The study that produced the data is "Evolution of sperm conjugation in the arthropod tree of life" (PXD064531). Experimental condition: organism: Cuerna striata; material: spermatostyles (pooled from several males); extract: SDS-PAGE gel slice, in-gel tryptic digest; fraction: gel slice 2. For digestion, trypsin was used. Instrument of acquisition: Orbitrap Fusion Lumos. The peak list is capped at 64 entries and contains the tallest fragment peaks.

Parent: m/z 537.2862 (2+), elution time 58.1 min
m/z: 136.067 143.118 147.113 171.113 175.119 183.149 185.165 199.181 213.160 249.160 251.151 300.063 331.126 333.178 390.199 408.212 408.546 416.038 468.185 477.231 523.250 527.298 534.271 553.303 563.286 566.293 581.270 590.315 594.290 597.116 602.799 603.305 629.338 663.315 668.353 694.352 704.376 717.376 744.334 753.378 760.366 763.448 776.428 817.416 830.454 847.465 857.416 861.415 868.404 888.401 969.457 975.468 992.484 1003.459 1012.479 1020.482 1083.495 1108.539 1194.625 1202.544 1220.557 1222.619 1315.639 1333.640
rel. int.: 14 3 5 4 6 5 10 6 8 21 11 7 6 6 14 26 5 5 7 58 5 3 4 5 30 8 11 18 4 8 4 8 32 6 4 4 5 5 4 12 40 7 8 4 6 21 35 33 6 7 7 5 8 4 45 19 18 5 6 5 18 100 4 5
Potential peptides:
#1 VITPEMVER [90%]
Mass error: -0.8 ppm
Neutral mass: 1072.558 Da
What each peak is: {"175.119": "y1+", "185.165": "a2+", "213.160": "b2+", "534.271": "y4+", "663.315": "y5+", "760.366": "y6+", "861.415": "y7+"}
Likely interfering peptide: YILHNTDYISGGEK (3+), giving y1+ 147.113, y3+ 333.178, y4+ 390.199, y5+ 477.231, b4+ 527.298, y6+ 590.315, y7+ 753.378, b7+ 857.416, y8+ 868.404, y9+ 969.457, b8+ 1020.482, y10+ 1083.495, y11+ 1220.557, y12+ 1333.640